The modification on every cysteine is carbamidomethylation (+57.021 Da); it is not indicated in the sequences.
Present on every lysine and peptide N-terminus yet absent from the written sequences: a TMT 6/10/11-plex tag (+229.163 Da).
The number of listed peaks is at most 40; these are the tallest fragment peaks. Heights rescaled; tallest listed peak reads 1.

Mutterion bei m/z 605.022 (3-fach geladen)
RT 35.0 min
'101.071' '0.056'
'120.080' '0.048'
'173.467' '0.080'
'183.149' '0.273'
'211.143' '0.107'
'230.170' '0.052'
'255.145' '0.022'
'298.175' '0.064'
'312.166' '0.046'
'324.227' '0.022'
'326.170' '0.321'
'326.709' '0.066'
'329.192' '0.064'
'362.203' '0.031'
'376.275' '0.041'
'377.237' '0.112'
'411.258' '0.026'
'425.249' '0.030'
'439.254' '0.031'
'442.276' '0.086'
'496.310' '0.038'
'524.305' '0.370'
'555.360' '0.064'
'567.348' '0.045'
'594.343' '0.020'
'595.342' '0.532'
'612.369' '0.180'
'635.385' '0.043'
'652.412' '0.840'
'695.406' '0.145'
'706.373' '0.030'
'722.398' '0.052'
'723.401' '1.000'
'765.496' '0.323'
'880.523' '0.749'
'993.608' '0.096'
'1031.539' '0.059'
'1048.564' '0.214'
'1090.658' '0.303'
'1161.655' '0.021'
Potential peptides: {"FFAQPIDIPLLGPR": "99%"}
Modified residues: only the fixed ones; Elemental formula: C85[13C]4H138N19[15N]O20; Matched intensity: 93%; Bond coverage: 11 of 13; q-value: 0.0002; Source protein: Heterokaryon incompatibility domain-containing protein (CTHT_0001610, G0RZ40); Location: 415-428; Protein's organism: Chaetomium thermophilum; Observed mass: 1812.044 Da; Residues whose order the peaks leave open: G12-R14
Assigned peaks:
  723.401 b4
  652.412 y6
  880.523 y8
  595.342 b3
  524.305 b2
  765.496 y7
  326.170 int PID
  1090.658 y10
  183.149 int PI-CO
  1048.564 b7
  695.406 a4
  377.237 b1
  211.143 int PI
  993.608 y9
  442.276 y4
  326.709 y6++
  555.360 y5
  329.192 y3
  1031.539 b7-NH3
  101.071 Imm-Q
  230.170 cleaved tag
  120.080 Imm-F
  312.166 y3-NH3
  567.348 a3
  635.385 y6-NH3
  496.310 a2
  439.254 int PIDI
  706.373 b4-NH3
  425.249 y4-NH3
  324.227 int IPL
  255.145 y2-NH3
  1161.655 b8

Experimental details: Sample source (organism): Thermochaetoides thermophila. Experimental condition: strain: CGMCC 3.17990; material: mycelium; medium: CCM medium; time: 3 days growth; temperature: 30, 50 and 55 °C mixed in one TMT set; fraction: 14. The sample was digested using trypsin. Run on Q Exactive Plus, fragmented with HCD.